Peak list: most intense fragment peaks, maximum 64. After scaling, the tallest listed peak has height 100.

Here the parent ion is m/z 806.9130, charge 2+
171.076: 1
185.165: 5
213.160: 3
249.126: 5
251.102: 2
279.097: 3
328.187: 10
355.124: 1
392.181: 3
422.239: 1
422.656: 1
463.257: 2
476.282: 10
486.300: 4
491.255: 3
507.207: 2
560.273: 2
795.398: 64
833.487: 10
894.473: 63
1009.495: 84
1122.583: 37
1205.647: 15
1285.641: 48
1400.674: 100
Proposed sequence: LVDYLDVGFDTTRV - 99%
Calculated mass: 1611.8144 Da; Error: -1.9 ppm; Bonds covered: 7 of 13; Protein match: Collagen alpha-3(VI) chain (COL6A3, P12111); Cleavage: one end was not made by the enzyme; Order taken from the database: L1-V2, G8-D10, T11-V14
Peak labels: {"185.17": "a2", "213.16": "b2", "251.10": "int. DY-28", "279.10": "int. DY", "328.19": "b3", "392.18": "int. DYL", "463.26": "a4", "476.28": "y4", "491.26": "b4", "507.21": "int. DYLD", "795.40": "y7", "894.47": "y8", "1009.50": "y9", "1122.58": "y10", "1285.64": "y11", "1400.67": "y12"}

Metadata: The sample material stems from Homo sapiens. Conditions of this sample: clinical group: ovarian cancer metastasis; extract: ECM enrichment, urea solubilization, trypsin digest. For digestion, trypsin was used. The data come from Q Exactive.